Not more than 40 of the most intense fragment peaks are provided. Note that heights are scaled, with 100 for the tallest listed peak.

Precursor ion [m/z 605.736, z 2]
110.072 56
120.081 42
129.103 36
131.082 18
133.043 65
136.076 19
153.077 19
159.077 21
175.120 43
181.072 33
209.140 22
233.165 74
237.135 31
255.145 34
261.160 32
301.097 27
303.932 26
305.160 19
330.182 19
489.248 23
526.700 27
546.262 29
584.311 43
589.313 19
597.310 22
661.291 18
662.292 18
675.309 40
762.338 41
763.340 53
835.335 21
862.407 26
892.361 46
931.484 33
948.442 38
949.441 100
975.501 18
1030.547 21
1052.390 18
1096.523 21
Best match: GTC[+57.0215]GC[+57.0215]GESFHV (prob. 99%)
Mods: carbamidomethylation on C3 and carbamidomethylation on C5
Elemental formula: C48H71N15O18S2
Matched intensity: 36%
Measured neutral mass: 1209.457 Da
Residues whose order the peaks leave open: G1-T2, G6-E7, S8-F9, H10-V11
Peak assignments: 133.043 is C(cam) immonium | 110.072 is H immonium | 892.361 is y8+ | 120.081 is F immonium | 675.309 is y6+ | 255.145 is y2+ | 237.135 is y2-H2O+ | 301.097 is b3-H2O+ | 526.700 is y9++ | 489.248 is y4+ | 159.077 is b2+ | 835.335 is y7+ | 131.082 is a2+ | 1052.390 is y9+

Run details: Taxon: Mus musculus. Experimental condition: genotype: wild type; health: healthy. The peptides result from digestion with trypsin. Spectra were acquired by HCD fragmentation; the instrument was Q Exactive HF-X.